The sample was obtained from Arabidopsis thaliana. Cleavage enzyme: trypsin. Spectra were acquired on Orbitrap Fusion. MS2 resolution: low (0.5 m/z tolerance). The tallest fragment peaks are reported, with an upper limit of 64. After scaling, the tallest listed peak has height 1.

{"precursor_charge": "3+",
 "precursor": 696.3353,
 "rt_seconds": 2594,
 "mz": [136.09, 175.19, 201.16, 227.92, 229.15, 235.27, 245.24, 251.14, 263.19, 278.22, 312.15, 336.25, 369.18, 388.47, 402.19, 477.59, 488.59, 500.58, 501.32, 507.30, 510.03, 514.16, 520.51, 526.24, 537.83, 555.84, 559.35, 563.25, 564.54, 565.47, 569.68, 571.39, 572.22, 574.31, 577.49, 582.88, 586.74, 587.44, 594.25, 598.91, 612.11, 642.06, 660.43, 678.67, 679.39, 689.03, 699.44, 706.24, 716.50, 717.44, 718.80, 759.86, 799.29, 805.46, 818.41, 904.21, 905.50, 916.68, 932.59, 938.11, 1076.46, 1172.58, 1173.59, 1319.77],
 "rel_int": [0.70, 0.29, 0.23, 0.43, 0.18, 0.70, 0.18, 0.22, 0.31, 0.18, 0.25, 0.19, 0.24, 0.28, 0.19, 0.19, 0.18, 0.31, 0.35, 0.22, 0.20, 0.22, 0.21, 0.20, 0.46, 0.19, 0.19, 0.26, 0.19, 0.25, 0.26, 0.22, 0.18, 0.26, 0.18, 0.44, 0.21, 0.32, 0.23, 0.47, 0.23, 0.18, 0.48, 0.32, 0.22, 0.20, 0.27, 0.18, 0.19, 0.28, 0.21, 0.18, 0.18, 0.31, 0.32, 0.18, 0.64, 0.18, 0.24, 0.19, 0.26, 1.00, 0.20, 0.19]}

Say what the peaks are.
1172.58	y10+
235.27	a2+
136.09	imm. Y
660.43	y11++
818.41	y6+
263.19	b2+
175.19	y1+
574.31	y4+
312.15	y2+
571.39	y14+++
586.74	y10++
526.24	b9-H2O++
1173.59	y10+ M+1
510.03	y8++
1319.77	y11+
799.29	y13++
642.06	y16+++
245.24	b2-H2O+

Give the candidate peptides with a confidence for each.
YVINYDFPGSLEDYVHR [firm]

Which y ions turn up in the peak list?
y1, y2, y4, y6, y8, y10, y11, y13, y14 and y16.